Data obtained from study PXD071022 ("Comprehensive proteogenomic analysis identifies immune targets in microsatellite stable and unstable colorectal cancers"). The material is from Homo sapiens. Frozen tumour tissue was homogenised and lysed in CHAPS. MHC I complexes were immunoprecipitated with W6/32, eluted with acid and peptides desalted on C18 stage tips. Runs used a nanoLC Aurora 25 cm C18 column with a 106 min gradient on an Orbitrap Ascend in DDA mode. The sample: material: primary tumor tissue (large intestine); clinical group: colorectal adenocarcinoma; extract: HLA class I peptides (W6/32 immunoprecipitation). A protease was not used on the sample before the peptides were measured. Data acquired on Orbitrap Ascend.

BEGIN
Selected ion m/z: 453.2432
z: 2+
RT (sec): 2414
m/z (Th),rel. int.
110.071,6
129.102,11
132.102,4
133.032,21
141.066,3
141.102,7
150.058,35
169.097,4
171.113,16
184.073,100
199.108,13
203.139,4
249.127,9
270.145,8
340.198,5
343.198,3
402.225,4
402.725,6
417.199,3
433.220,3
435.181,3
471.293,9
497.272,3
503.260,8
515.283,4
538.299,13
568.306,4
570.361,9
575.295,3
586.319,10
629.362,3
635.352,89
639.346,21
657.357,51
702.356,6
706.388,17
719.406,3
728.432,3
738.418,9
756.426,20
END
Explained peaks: 150.058 -> y1 | 249.127 -> y2 | 719.406 -> y7 | 515.283 -> b5 | 586.319 -> b6 | 657.357 -> b7 | 756.426 -> b8 | 497.272 -> b5-H2O | 568.306 -> b6-H2O | 639.346 -> b7-H2O | 738.418 -> b8-H2O | 629.362 -> a7 | 728.432 -> a8 | 343.198 -> internal TVAA
Peptide call: GEKTVAAVM
Posterior probability: 0.98
Modified residues: none
Share of listed intensity explained: 32%
Cleavages seen: 5 of 8
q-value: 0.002
Source protein: ER membrane protein complex subunit 1 (EMC1, Q8N766)
Protein's organism: Homo sapiens
Measured neutral mass: 904.472 Da
Probable co-eluting peptide: TPAPPTHAL, charge 2, m/z 452.75; its peaks: 132.102 -> y1 | 199.108 -> b2 | 203.139 -> y2 | 270.145 -> b3 | 340.198 -> y3 | 538.299 -> y5 | 635.352 -> y6 | 702.356 -> b7 | 706.388 -> y7